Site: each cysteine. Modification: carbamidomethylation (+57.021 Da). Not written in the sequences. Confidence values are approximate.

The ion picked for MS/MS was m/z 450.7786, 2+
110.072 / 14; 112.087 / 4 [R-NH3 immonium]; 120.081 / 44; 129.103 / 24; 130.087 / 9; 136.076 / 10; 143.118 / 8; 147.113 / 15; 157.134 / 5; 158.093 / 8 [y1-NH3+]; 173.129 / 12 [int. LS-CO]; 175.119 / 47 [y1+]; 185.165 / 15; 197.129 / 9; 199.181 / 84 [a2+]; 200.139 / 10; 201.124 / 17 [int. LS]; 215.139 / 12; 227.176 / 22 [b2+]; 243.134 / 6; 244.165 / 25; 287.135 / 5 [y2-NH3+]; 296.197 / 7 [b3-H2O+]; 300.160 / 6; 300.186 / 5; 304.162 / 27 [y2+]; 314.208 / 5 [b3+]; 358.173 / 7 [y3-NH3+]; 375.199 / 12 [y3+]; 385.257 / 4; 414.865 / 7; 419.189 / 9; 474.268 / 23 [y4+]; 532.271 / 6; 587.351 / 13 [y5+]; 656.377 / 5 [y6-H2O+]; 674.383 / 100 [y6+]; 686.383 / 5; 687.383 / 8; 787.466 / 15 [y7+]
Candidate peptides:
1. LLSLVAER, 99%
Modified residues: none; Calculated monoisotopic mass: 899.5440 Da; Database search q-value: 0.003; Neutral mass: 899.543 Da

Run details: Proteolytic enzyme: trypsin. Data were collected on Q Exactive.